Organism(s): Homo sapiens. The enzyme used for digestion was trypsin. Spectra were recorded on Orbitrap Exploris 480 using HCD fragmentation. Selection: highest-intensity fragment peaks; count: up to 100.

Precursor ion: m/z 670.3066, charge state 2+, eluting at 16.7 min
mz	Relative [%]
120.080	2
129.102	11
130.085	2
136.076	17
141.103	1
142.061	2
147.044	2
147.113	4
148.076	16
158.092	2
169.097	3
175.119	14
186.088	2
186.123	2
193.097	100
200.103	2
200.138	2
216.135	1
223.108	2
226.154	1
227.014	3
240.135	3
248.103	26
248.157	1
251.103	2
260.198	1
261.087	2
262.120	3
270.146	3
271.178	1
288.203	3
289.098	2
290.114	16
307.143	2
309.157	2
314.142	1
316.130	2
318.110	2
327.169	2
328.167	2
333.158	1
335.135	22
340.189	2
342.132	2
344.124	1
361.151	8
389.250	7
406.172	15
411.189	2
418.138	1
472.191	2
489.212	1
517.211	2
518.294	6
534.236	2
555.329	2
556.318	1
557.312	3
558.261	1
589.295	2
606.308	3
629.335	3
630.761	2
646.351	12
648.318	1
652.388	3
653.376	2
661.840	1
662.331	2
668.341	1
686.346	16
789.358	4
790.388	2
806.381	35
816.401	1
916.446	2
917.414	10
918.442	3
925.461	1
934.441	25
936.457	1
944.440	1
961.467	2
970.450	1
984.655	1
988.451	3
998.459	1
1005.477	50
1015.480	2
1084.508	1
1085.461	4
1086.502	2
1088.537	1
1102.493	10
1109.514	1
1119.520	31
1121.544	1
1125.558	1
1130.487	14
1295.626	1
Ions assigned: imm Y (136.076); y1-NH3 (158.092); y1 (175.119); internal NA (186.088); a1 (193.097); internal AQ (200.103); y2-NH3 (271.178); y2 (288.203); internal QC[Carbamidomethyl] (289.098); a2 (307.143); b2-NH3 (318.110); b2 (335.135); y3 (389.250); b3 (406.172); internal C[Carbamidomethyl]QE (418.138); y4 (518.294); y5 (646.351); y6-NH3 (789.358); y6 (806.381); y7-NH3 (917.414); y7 (934.441); y8-NH3 (988.451); y8 (1005.477); y9-NH3 (1102.493); y9 (1119.520)
Interpretation: [Carbamidomethyl]-YNAQC[Carbamidomethyl]QETIR
Reliability: more likely than not, 80%
Close rivals: something unlisted [less likely, 20%]
Precursor neutral mass: 1338.599 Da